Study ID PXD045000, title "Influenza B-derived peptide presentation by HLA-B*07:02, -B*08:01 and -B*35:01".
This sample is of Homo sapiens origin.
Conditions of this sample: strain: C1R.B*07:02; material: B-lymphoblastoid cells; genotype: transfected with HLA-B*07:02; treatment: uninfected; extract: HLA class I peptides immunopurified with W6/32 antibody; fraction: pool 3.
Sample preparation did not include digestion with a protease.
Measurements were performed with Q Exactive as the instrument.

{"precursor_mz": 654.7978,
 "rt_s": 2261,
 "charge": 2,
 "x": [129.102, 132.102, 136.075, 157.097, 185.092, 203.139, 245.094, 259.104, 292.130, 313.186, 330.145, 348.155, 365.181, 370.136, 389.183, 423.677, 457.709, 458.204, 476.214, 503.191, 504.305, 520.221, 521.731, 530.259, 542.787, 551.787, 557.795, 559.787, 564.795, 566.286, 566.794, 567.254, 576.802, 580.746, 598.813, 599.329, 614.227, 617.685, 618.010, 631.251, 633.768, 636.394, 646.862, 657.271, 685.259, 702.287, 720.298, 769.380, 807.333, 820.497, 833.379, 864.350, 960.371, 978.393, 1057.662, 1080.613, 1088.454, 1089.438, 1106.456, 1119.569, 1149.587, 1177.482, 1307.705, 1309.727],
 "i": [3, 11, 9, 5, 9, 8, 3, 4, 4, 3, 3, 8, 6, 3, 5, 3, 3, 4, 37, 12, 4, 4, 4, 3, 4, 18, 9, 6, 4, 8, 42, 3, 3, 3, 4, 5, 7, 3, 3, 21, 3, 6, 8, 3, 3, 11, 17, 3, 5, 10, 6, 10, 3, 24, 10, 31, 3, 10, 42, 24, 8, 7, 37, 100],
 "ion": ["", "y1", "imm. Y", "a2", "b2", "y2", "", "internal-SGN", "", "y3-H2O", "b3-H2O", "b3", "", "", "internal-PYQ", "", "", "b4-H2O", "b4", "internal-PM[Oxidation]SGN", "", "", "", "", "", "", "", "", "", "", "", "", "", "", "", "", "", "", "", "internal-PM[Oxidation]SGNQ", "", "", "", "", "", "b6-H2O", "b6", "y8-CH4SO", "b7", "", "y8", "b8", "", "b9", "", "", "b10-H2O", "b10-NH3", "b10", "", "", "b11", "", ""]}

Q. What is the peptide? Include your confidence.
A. SPYQPM[Oxidation]SGNQAL (almost certain)

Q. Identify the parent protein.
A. Protein PRRC2B (PRRC2B, Q5JSZ5), residues 2040 to 2051.